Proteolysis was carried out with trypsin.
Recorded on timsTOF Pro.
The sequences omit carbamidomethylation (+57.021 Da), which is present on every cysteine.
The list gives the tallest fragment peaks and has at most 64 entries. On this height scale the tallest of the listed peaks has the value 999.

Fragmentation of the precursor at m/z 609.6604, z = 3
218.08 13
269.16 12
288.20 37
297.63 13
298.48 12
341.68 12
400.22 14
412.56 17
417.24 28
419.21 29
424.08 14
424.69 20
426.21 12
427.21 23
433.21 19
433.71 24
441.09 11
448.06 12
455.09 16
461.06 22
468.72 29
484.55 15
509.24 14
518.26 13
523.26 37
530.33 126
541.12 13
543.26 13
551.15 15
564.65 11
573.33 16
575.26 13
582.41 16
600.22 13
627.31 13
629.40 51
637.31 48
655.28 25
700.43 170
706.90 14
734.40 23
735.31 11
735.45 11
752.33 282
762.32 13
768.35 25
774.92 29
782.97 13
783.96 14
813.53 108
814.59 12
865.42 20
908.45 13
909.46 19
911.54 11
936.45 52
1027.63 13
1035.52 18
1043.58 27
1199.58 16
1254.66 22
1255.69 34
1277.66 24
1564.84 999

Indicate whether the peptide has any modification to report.
No.

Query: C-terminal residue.
The residue is arginine (R).

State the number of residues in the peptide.
16 amino acid residues.

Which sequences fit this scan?
YVPGRPDNDLAVLELR (confidence 0.99)

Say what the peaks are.
288.20 y2; 400.22 y3-NH3; 417.24 y3; 426.21 internal GRPD; 523.26 internal PGRPD; 530.33 y4; 629.40 y5; 700.43 y6; 734.40 y13++; 768.35 b7-NH3; 813.53 y7; 1254.66 y11; 1564.84 y14

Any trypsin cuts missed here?
Missed sites: 0.

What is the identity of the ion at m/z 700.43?
At m/z 700.43: y6, corresponding to the last 6 residues (AVLELR), charge 1+.